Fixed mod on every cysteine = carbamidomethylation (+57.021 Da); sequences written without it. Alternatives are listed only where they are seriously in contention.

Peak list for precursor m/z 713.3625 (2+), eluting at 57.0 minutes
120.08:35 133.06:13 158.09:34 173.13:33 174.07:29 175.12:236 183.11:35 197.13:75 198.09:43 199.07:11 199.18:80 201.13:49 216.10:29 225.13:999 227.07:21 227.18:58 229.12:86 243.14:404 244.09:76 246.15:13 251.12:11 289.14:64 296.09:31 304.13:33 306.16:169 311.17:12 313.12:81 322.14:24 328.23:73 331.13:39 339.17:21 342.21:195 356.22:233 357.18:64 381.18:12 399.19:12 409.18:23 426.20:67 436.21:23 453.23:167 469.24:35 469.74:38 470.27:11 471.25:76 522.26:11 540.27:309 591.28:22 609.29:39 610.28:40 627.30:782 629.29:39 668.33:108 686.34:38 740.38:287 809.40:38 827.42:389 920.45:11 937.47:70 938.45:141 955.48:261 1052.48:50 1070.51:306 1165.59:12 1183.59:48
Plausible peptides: {"(ac)-SILDQSISSFMR": "99%"}
Mods: acetylation on the N-terminus; Molecular formula: C61H100N16O21S; Precursor mass error: +9.4 ppm; Explained intensity: 93%; Bonds covered: 10 of 11; Neutral mass: 1424.710 Da; Order not shown by the fragments: S1-I2
Ions assigned: y(1) +R = 175.12; y(2) +M = 306.16; y(3) +F = 453.23; y(4) +S = 540.27; y(5) +S = 627.30; y(6) +I = 740.38; y(7) +S = 827.42; y(8) +Q = 955.48; y(9) +D = 1070.51; y(10) +L = 1183.59; b(2) +(ac)-SI = 243.14; b(3) +L = 356.22; b(4) +D = 471.25; b(6) +QS = 686.34; y(1)-NH3 = 158.09; y(2)-NH3 = 289.14; y(3)-NH3 = 436.21; y(5)-H2O = 609.29; y(5)-NH3 = 610.28; y(7)-H2O = 809.40; y(8)-H2O = 937.47; y(8)-NH3 = 938.45; y(8)-H2O++ = 469.24; b(2)-H2O = 225.13; b(6)-H2O = 668.33; a(3) = 328.23; int(SI-CO) = 173.13; int(SI-H2O) = 183.11; int(QS-H2O) = 198.09; int(IL-CO) = 199.18; int(SI) = 201.13; int(QS) = 216.10; int(IL) = 227.18; int(LD) = 229.12; int(DQ) = 244.09; int(SSF-H2O) = 304.13; int(DQS-H2O) = 313.12; int(SSF) = 322.14; int(DQS) = 331.13; int(ILD) = 342.21; int(LDQ) = 357.18; int(ILDQ) = 470.27; F immonium = 120.08; y(8)-H2O++ isotope = 469.74

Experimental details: Sampled organism(s): Homo sapiens. Proteins were proteolysed with trypsin. Fragmentation | HCD.